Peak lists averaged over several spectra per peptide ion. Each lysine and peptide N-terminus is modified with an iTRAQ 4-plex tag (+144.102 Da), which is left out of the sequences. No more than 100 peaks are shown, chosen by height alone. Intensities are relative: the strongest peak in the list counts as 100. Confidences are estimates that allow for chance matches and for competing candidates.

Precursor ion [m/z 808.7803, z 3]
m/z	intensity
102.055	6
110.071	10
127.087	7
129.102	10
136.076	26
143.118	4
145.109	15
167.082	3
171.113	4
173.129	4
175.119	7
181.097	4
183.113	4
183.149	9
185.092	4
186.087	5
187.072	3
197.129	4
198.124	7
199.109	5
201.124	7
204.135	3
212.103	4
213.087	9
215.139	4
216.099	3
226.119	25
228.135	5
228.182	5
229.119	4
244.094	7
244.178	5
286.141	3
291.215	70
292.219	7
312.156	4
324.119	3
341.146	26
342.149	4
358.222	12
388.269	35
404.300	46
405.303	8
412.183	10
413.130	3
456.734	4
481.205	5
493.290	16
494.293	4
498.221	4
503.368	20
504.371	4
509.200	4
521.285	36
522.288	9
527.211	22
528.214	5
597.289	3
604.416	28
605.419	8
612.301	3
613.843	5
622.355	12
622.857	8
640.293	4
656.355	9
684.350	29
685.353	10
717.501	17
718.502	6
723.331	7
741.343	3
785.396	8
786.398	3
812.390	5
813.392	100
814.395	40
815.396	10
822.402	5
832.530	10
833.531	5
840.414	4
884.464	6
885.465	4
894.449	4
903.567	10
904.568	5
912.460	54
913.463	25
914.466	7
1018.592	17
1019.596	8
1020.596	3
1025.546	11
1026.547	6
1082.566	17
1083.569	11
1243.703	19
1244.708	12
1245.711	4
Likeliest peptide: VNYYEVLGVPQDADLTVIK
Confidence in the match: 0.99
Could also be: none
Formula: C106[13C]6H178N24[15N]2O33
Matched intensity: 84%
Cleavages seen: 17 of 18
Order taken from the database: P10-Q11
Peak annotations: y1 = 291.215; y2 = 404.300; y3 = 503.368; y4 = 604.416; y5 = 717.501; y6 = 832.530; y7 = 903.567; y8 = 1018.592; y10 = 1243.703; y10++ = 622.355; b1 = 244.178; b2 = 358.222; b3 = 521.285; b4 = 684.350; b5 = 813.392; b6 = 912.460; b7 = 1025.546; b8 = 1082.566; y10-NH3++ = 613.843; b6-H2O = 894.449; a3 = 493.290; a4 = 656.355; a5 = 785.396; a6 = 884.464; int LG-CO = 143.118; int LG = 171.113; int TV-CO = 173.129; int TV-H2O = 183.113; int DA = 187.072; int VP = 197.129; int PQ-CO = 198.124; int TV = 201.124; int LT = 215.139; int QD-CO = 216.099; int PQ = 226.119; int EV = 229.119; int QD = 244.094; int PQD = 341.146; int PQDA = 412.183; int PQDAD = 527.211; int PQDADL = 640.293; immonium E = 102.055; immonium Y = 136.076; cleaved tag = 145.109; y1 13C = 292.219; int PQD 13C = 342.149; y2 13C = 405.303; a3 13C = 494.293; y3 13C = 504.371; b3 13C = 522.288; int PQDAD 13C = 528.214; y4 13C = 605.419; y10++ 13C = 622.857; b4 13C = 685.353; y5 13C = 718.502; a5 13C = 786.398; b5 13C = 814.395; b5 13C2 = 815.396; y6 13C = 833.531; a6 13C = 885.465; y7 13C = 904.568; b6 13C = 913.463; b6 13C2 = 914.466; y8 13C = 1019.596; y8 13C2 = 1020.596; b7 13C = 1026.547; b8 13C = 1083.569; y10 13C = 1244.708; y10 13C2 = 1245.711

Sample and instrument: Derived from Plasmodium falciparum. Ion dissociation was performed by HCD.